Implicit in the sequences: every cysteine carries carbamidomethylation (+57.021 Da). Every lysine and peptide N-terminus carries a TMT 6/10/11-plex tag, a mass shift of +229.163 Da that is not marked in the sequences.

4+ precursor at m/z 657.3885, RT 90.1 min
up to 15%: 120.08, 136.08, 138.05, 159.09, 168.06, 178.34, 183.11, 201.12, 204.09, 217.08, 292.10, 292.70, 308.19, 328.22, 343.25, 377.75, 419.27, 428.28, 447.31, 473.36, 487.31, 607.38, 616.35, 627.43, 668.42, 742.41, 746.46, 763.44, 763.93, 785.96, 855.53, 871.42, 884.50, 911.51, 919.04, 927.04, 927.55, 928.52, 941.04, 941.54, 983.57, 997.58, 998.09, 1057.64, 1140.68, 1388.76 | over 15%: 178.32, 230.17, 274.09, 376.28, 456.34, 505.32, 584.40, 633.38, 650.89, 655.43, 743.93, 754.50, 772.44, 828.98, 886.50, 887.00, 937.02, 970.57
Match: LLQAVTDLGWSRPTLIQEK [99%]
Molecular formula: C114[13C]8H202N28[15N]2O33
Cleavages seen: 17 of 18
From protein: Probable ATP-dependent RNA helicase DDX56 (DDX56, Q9NY93)
Measured neutral mass: 2625.525 Da
Fragment assignments:
| m/z | ion |
|---|---|
| 772.44 | y(11)^2+ |
| 655.43 | b(4) |
| 584.40 | b(3) |
| 970.57 | b(7) |
| 376.28 | y(1) |
| 937.02 | y(14)^2+ |
| 743.93 | y(10)^2+ |
| 633.38 | y(3) |
| 828.98 | y(12)^2+ |
| 505.32 | y(2) |
| 754.50 | b(5) |
| 230.17 | cleaved tag |
| 887.00 | y(13)^2+ isotope |
| 650.89 | y(9)^2+ |
| 456.34 | b(2) |
| 886.50 | y(13)^2+ |
| 941.54 | b(15)^2+ isotope |
| 328.22 | internal-TLI |
| 343.25 | b(1) |
| 941.04 | b(15)^2+ |
| 159.09 | imm(W) |
| 1057.64 | y(7) |
| 763.93 | y(11)-NH3^2+ |
| 998.09 | b(16)^2+ isotope |
| 308.19 | y(3)-H2O^2+ |
| 201.12 | internal-VT |
| 616.35 | y(3)-NH3 |
| 607.38 | y(8)^2+ |
| 884.50 | b(14)^2+ |
| 997.58 | b(16)^2+ |
| 763.44 | y(11)-H2O^2+ |
| 627.43 | a(4) |
| 1140.68 | b(9) |
| 928.52 | y(14)-NH3^2+ |
| 217.08 | internal-TD |
| 746.46 | y(4) |
| 183.11 | internal-VT-H2O |
| 487.31 | y(2)-H2O |

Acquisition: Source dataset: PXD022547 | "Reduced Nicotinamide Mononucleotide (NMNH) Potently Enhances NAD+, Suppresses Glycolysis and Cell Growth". This sample is of Homo sapiens origin. The sample: material: cultured cells. Proteolysis was carried out with trypsin. The instrument was Orbitrap Fusion Lumos, and the fragmentation method was HCD.